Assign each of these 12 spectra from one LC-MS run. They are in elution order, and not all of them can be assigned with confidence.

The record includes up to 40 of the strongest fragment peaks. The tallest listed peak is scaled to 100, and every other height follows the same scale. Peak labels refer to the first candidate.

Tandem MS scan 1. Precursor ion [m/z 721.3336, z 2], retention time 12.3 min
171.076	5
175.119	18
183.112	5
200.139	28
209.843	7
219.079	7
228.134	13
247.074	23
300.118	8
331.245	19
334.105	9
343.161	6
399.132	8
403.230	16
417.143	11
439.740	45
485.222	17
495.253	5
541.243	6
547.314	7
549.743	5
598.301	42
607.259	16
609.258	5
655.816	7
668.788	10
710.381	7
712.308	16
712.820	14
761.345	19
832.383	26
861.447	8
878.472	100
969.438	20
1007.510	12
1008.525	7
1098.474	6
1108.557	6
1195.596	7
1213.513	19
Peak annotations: y1 at 175.119 | a2 at 219.079 | b2 at 247.074 | y2 at 331.245 | b3 at 334.105 | b4-H2O at 417.143 | y7²⁺ at 439.740 | y8-H2O²⁺ at 495.253 | y4 at 547.314 | y10²⁺ at 598.301 | y11²⁺ at 655.816 | y5 at 710.381 | precursor-NH3²⁺ at 712.820 | y7-NH3 at 861.447 | y7 at 878.472 | y8 at 1007.510 | y9 at 1108.557 | y10 at 1195.596
Peptide: MDSTEPAYSEK[+28.0313]R (0.90)
Modifications: dimethylation on K11; Elemental formula: C60H96N16O23S; Share of listed intensity explained: 56%; Protein's organism: Homo sapiens; Measured neutral mass: 1440.653 Da

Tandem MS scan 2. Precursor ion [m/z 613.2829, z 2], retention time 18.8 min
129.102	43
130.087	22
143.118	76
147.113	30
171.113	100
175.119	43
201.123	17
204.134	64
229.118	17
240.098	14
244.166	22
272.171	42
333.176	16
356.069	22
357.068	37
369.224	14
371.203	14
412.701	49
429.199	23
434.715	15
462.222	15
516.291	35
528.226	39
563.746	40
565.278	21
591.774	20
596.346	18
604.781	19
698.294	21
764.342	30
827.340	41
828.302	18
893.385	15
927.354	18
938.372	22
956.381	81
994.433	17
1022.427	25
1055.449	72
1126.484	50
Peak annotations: y1-H2O at 129.102 | y1-NH3 at 130.087 | a2 at 143.118 | y1 at 147.113 | b2 at 171.113 | int(VE-CO) at 201.123 | y2 at 204.134 | int(VE) at 229.118 | y3 at 333.176 | int(AVEE) at 429.199 | y4 at 462.222 | y9²⁺ at 528.226 | y10²⁺ at 563.746 | y6 at 698.294 | b7 at 764.342 | y7 at 827.340 | b8 at 893.385 | y8-H2O at 938.372 | y8 at 956.381 | a9 at 994.433 | b9 at 1022.427 | y9 at 1055.449 | y10 at 1126.484
Peptide: VAVEEVDEEGK + a sodium ion in place of a proton (+21.982 Da) (site open) (0.90)
Protein's organism: Homo sapiens; Measured neutral mass: 1224.551 Da

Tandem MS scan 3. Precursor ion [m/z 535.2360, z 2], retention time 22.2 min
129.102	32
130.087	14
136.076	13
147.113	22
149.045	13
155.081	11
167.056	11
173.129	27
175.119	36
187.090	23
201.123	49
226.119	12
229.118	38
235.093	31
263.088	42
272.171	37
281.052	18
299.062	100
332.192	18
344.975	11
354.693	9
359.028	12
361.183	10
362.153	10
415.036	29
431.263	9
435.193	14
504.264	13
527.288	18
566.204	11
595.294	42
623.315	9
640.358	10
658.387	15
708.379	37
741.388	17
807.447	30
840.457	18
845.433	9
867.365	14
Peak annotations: -
Peptide: no peptide assigned
Measured neutral mass: 1068.457 Da

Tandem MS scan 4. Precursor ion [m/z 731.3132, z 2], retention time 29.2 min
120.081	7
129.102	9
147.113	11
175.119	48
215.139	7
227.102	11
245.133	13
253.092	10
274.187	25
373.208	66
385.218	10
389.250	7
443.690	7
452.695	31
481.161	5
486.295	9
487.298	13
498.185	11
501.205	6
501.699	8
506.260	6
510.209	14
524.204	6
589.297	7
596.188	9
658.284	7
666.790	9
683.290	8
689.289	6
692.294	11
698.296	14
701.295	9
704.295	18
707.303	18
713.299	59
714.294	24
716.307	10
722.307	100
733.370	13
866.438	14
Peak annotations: y1 at 175.119 | a2 at 215.139 | y2 at 274.187 | y3-H2O at 385.218 | b4 at 481.161 | b5 at 596.188 | y12-NH3²⁺ at 658.284 | y12²⁺ at 666.790 | precursor-H2O²⁺ at 722.307 | y8 at 866.438
Peptide: ELAEDGYSGVEVR and a calcium ion in place of two protons (+37.947 Da), position not fixed by the fragments (0.40)
Measured neutral mass: 1460.612 Da

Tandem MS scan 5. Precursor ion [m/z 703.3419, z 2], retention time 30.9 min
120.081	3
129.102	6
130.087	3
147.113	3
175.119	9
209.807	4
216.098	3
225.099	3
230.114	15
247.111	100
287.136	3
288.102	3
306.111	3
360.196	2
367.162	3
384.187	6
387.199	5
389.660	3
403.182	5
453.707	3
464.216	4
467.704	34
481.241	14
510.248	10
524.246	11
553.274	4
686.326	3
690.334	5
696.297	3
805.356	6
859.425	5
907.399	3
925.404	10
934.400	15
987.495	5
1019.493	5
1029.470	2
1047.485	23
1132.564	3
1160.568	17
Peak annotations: y1 at 175.119 | b3-H2O at 288.102 | b3 at 306.111 | y3 at 387.199 | b9²⁺ at 510.248 | y7 at 859.425 | y8 at 987.495 | b9 at 1019.493
Peptide: SSMIQSQEKPDR (0.70)
Measured neutral mass: 1404.669 Da

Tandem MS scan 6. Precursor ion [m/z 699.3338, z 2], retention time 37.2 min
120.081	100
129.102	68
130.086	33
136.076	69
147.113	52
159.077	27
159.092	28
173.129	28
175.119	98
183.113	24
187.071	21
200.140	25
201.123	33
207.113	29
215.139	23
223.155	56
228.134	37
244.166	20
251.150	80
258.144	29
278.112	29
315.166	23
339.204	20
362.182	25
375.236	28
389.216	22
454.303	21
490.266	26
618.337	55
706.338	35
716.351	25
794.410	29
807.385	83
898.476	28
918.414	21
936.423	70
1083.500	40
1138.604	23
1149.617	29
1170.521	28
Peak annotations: immonium F at 120.081 | y1 at 175.119 | a3 at 200.140 | b3 at 228.134 | int(GLS) at 258.144 | b4 at 315.166 | y3 at 375.236 | y4 at 490.266 | y6 at 706.338 | y7 at 807.385 | y8-H2O at 918.414 | y8 at 936.423 | y9 at 1083.500 | y10 at 1170.521
Peptide: GGLSFETTDDSLR (0.99)
Modifications: none; Elemental formula: C58H92N16O24; Share of listed intensity explained: 42%; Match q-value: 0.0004; Protein's organism: Homo sapiens; Measured neutral mass: 1396.653 Da

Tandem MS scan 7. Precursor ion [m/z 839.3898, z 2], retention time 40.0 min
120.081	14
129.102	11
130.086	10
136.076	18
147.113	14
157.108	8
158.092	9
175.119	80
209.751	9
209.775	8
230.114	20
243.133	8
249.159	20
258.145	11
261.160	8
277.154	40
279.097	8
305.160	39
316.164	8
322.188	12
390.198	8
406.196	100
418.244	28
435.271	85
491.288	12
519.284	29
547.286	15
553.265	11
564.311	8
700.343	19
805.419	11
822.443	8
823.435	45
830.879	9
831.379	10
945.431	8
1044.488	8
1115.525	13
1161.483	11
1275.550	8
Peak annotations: immonium F at 120.081 | y1-H2O at 129.102 | y1-NH3 at 130.086 | immonium Y at 136.076 | y1 at 147.113 | y2-H2O at 258.145 | b2 at 279.097 | y13²⁺ at 700.343 | precursor-NH3²⁺ at 830.879 | precursor-NH3²⁺+i at 831.379 | y8 at 945.431 | y9 at 1044.488 | y10 at 1115.525 | b11 at 1161.483
Peptide: YDGQVAVFGSDLQEK with a sodium ion in place of a proton (+21.982 Da) (unlocalised) (0.40)
Measured neutral mass: 1676.765 Da

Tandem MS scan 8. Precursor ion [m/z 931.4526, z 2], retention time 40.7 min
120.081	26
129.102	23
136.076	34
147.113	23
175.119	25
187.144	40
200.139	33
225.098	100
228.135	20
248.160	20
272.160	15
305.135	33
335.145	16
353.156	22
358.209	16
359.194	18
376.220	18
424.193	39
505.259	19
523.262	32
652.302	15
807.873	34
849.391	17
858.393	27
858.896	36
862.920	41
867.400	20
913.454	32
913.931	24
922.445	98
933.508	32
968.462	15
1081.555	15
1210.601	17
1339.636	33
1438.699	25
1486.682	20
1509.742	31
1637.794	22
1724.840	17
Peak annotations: y1-H2O at 129.102 | y1 at 147.113 | b2 at 225.098 | y2 at 248.160 | b3-H2O at 335.145 | b3 at 353.156 | y3-H2O at 358.209 | y3-NH3 at 359.194 | y3 at 376.220 | b4 at 424.193 | y4 at 505.259 | b5 at 523.262 | b6 at 652.302 | b14²⁺ at 807.873 | b15-H2O²⁺ at 849.391 | b15²⁺ at 858.393 | b15²⁺+i at 858.896 | y15²⁺ at 862.920 | precursor-H2O²⁺ at 922.445 | y8 at 968.462 | y9 at 1081.555 | y10 at 1210.601 | y11 at 1339.636 | y12 at 1438.699 | b13 at 1486.682 | y13 at 1509.742 | y14 at 1637.794 | y15 at 1724.840
Peptide: HSQAVEELAEQLEQTK + a sodium ion in place of a proton (+21.982 Da) (site open) (0.90)
Protein's organism: Homo sapiens; Measured neutral mass: 1860.891 Da

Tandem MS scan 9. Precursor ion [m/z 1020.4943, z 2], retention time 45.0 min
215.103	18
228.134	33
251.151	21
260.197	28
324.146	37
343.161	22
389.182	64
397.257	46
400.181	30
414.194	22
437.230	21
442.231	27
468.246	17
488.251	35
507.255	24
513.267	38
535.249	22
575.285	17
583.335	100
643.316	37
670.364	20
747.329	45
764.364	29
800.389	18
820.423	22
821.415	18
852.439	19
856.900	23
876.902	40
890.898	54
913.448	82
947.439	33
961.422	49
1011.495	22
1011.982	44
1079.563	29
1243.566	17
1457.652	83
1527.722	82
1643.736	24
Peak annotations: b2 at 215.103 | int(IN) at 228.134 | int(HL) at 251.151 | y2 at 260.197 | int(WH) at 324.146 | int(DIN) at 343.161 | y3 at 397.257 | int(DVQG) at 400.181 | int(WHL) at 437.230 | b4 at 442.231 | b5 at 513.267 | y4 at 583.335 | b7 at 747.329 | y13²⁺ at 764.364 | y7 at 852.439 | y15²⁺ at 856.900 | b16²⁺ at 890.898 | y16²⁺ at 913.448 | b17²⁺ at 947.439 | b9 at 961.422 | precursor-H2O²⁺ at 1011.495 | precursor-NH3²⁺ at 1011.982 | y9 at 1079.563 | b14 at 1457.652 | y13 at 1527.722 | b15 at 1643.736
Peptide: VDINAPDVDVQGPDWHLK with a sodium ion in place of a proton (+21.982 Da) (unlocalised) (0.90)
Protein's organism: Homo sapiens; Measured neutral mass: 2038.974 Da

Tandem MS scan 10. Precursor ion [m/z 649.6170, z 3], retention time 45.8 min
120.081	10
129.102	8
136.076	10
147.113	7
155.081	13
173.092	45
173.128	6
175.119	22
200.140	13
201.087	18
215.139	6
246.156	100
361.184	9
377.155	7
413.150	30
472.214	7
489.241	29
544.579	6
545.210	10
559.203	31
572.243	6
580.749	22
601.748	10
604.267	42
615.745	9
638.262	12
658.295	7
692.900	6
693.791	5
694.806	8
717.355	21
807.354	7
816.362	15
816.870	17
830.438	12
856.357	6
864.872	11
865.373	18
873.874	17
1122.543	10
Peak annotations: immonium Y at 136.076 | a2 at 173.092 | y1 at 175.119 | b2 at 201.087 | y2 at 246.156 | y3 at 361.184 | y4-NH3 at 472.214 | y4 at 489.241 | y14³⁺ at 544.579 | y5 at 604.267 | y10²⁺ at 638.262 | y11²⁺ at 694.806 | y6 at 717.355 | y14-H2O²⁺ at 807.354 | y14²⁺ at 816.362 | y14²⁺+i at 816.870 | y7 at 830.438 | y15-H2O²⁺ at 864.872 | y15-NH3²⁺ at 865.373 | y15²⁺ at 873.874 | y9 at 1122.543
Peptide: AEDGSVIDYELIDQDAR, carrying a calcium ion in place of two protons (+37.947 Da) at an undetermined site (0.90)
Protein's organism: Homo sapiens; Measured neutral mass: 1945.829 Da

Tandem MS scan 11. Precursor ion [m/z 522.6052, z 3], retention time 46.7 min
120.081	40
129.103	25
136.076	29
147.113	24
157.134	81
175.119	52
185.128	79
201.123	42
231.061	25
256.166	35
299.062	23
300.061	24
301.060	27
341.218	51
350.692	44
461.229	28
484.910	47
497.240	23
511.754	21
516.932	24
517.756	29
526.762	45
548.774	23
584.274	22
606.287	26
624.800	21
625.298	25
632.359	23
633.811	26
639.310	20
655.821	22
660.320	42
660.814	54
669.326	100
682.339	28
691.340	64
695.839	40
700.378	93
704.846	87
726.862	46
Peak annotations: a2 at 157.134 | y1 at 175.119 | b2 at 185.128 | b3 at 256.166 | int(QVL) at 341.218 | y13³⁺ at 461.229 | y14³⁺ at 484.910 | precursor-NH3³⁺ at 516.932 | y11²⁺ at 606.287 | y12²⁺ at 655.821 | y13-H2O²⁺ at 682.339 | y13²⁺ at 691.340 | y14²⁺ at 726.862
Peptide: LAAVDATVNQVLASR with a calcium ion in place of two protons (+37.947 Da); the site is not settled (0.30)
Measured neutral mass: 1564.794 Da

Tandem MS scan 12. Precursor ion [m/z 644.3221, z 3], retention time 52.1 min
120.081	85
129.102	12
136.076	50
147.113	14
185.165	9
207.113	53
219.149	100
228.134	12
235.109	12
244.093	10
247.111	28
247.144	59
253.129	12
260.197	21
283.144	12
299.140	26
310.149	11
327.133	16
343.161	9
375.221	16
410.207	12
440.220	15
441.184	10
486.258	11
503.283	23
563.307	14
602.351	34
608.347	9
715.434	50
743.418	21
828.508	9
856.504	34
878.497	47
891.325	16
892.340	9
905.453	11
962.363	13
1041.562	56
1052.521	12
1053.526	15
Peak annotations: immonium Y at 136.076 | y2 at 253.129 | y3 at 310.149 | y4 at 441.184 | b7 at 743.418 | a8 at 828.508 | b8 at 856.504 | y8 at 891.325 | y9 at 962.363
Peptide: RPYGVGLLIAGYDDMGPH (0.90)
Modifications: none; Elemental formula: C87H131N23O25S; Share of listed intensity explained: 18%; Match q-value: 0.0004; Protein's organism: Homo sapiens; Measured neutral mass: 1929.944 Da

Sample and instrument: Sample source (organism): Homo sapiens. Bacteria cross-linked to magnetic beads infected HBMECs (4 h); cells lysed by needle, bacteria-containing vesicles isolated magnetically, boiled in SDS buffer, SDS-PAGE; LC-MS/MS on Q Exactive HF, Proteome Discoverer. The sample: strain: HBMEC (human brain microvascular endothelial cells). Enzyme: trypsin. Data were collected with HCD fragmentation on Q Exactive HF.